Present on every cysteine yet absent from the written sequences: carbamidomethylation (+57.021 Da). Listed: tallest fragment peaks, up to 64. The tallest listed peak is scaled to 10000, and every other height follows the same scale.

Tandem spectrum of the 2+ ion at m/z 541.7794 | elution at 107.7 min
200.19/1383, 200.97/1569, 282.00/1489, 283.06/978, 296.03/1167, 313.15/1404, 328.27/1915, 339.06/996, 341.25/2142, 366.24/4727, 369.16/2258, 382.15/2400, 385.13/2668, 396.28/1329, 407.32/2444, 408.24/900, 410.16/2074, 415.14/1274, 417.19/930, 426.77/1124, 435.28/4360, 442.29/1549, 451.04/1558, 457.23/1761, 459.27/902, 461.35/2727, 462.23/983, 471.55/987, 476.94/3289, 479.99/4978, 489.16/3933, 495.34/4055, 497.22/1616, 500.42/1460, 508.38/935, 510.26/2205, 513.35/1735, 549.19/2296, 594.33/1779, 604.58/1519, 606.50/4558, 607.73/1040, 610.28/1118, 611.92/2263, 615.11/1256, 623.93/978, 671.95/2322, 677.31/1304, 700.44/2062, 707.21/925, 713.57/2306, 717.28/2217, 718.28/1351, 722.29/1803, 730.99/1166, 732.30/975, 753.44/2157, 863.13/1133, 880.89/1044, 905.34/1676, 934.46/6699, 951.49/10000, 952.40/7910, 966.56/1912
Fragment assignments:
y3 +YAL: 366.24
y4 +N: 479.99
y5 +N: 594.33
y6 +L: 707.21
b4: 489.16
b6 +NN: 717.28
b8 +YA: 951.49
a2: 200.97
b6 13C: 718.28
Peptide candidates:
  IDFLNNYAL - very high, 99%
Chemical formula: C51H75N11O15; Calculated mass: 1081.5444 Da; Mass error: -0.2 ppm; Intensity explained: 22%; Protein match: Apolipoprotein B-100 (APOB, P04114); Location: 3068-3076; Organism: Homo sapiens; Termini: one end was not made by the enzyme

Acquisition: Sample: Homo sapiens. Conditions of this sample: material: blood plasma, immunodepleted of 14 abundant proteins. The proteins underwent trypsin digestion. The measurements used LTQ Orbitrap Elite as the mass spectrometer and CID for fragmentation. Fragments were measured at unit resolution, so match them within 0.5 m/z.